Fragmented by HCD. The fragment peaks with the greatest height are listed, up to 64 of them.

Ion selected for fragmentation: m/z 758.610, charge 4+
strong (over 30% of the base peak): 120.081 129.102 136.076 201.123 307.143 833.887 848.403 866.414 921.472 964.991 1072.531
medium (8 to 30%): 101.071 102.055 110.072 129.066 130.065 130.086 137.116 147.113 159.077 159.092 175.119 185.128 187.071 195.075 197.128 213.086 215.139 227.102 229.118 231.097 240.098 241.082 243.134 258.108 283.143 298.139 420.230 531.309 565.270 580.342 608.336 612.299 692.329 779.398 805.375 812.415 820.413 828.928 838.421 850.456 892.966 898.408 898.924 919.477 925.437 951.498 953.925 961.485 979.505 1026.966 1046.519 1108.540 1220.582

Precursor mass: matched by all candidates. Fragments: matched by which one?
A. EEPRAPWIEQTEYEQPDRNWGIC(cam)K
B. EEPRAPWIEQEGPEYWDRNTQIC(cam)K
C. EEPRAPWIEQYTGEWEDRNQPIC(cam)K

The answer is B. In terms of matched b and y ions, the counts are 8 for A, 13 for B and 8 for C.

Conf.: confident
Identified fragments: imm. Q (101.071), a1 (102.055), y1-H2O (129.102), y1-NH3 (130.086), imm. Y (136.076), y1 (147.113), EG-CO internal (159.077), imm. W (159.092), EG internal (187.071), IE-CO internal (215.139), EP internal (227.102), a2 (231.097), EQ-H2O internal (240.098), b2-H2O (241.082), IE internal (243.134), EQ internal (258.108), b5-H2O²⁺ (283.143), y2 (307.143), y3 (420.230), b5-H2O (565.270), y10²⁺ (692.329), y12²⁺ (805.375), y13²⁺ (833.887), a7 (838.421), b7-H2O (848.403), b7 (866.414), y14²⁺ (898.408), y7 (919.477), a8 (951.498), y15-NH3²⁺ (953.925), b8-H2O (961.485), b8 (979.505), y16²⁺ (1026.966), b9 (1108.540), y9 (1220.582)